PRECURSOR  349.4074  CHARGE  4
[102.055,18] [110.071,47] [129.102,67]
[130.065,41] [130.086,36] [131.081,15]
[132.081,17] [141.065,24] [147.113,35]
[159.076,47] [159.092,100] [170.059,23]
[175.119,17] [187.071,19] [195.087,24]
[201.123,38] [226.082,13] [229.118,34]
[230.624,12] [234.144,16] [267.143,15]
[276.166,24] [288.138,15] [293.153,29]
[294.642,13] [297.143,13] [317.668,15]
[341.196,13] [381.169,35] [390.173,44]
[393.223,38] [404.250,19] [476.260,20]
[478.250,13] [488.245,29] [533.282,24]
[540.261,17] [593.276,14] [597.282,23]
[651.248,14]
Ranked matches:
1. VENSWGEDHGHK [very strong]
Modifications: none
Calculated monoisotopic mass: 1393.6011 Da
Precursor error: -0.4 ppm
Share of listed intensity explained: 59%
Bond coverage: 6 of 11
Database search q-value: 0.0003
Protein: Bleomycin hydrolase (BLMH, Q13867)
Taxon: Homo sapiens
Precursor neutral mass: 1393.600 Da
Ion assignments:
- 102.055: imm E
- 110.071: imm H
- 129.102: y1-H2O
- 130.086: y1-NH3
- 147.113: y1
- 159.076: internal GE-CO
- 159.092: imm W
- 187.071: internal GE
- 195.087: internal HG
- 201.123: a2
- 229.118: b2
- 267.143: y2-NH3
- 288.138: y5-H2O 2+
- 297.143: y5 2+
- 341.196: y3
- 381.169: y7-H2O 2+
- 390.173: y7 2+
- 478.250: y4
- 593.276: y5

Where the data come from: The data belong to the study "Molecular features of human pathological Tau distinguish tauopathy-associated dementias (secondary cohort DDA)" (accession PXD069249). The sample was prepared from Homo sapiens. Sample details: material: brain tissue, Brodmann area 39; extract: sarkosyl-insoluble fraction; clinical group: progressive supranuclear palsy. Digestion enzyme: trypsin. Instrument and fragmentation method: Q Exactive HF, HCD.